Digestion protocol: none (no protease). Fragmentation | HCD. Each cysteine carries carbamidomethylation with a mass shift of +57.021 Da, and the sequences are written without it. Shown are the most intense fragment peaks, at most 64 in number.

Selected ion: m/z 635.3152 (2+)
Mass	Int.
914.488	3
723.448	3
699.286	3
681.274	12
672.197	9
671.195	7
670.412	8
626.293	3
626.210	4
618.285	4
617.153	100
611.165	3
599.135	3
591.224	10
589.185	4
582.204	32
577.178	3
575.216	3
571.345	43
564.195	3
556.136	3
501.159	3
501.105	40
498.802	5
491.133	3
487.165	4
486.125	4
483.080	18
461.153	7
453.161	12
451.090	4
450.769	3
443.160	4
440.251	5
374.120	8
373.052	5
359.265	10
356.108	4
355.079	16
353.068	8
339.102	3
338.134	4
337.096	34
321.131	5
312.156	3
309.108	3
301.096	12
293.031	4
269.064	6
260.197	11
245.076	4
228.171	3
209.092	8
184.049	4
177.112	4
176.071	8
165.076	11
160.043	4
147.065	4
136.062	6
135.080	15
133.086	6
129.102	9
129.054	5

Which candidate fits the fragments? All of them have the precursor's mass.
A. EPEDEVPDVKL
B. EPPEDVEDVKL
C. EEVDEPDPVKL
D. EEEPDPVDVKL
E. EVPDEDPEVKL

EPEDEVPDVKL, choice A. Counting the matched b and y ions gives 6 for A, 2 for B, 4 for C, 3 for D and 2 for E.

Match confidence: 99%
Annotated peaks: 209.09: b2-H2O, 260.20: y2, 312.16: int VPD, 338.13: b3-H2O, 356.11: int EDE-H2O, 359.27: y3, 374.12: int EDE, 440.25: int PDVK, 453.16: b4-H2O, 571.35: y5, 582.20: b5-H2O, 670.41: y6, 681.27: b6-H2O, 699.29: b6, 914.49: y8